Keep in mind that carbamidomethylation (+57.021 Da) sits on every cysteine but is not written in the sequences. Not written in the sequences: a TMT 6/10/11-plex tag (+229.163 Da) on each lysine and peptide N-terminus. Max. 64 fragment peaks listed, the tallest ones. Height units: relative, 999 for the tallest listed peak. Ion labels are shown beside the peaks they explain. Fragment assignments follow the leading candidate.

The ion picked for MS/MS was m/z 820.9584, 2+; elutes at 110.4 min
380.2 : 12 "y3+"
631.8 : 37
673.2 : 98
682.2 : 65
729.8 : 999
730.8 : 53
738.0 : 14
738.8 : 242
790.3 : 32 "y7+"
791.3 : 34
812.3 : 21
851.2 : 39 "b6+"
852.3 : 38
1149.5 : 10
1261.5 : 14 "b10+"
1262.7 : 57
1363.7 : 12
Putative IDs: {"SQTTGFPSLITIF": "low, 60%"}

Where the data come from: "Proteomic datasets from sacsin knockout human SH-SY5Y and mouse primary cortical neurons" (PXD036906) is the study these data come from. Derived from Mus musculus. Peptides were generated by digestion with trypsin. Fragmented by CID. Fragments were measured at unit resolution, so match them within 0.5 m/z.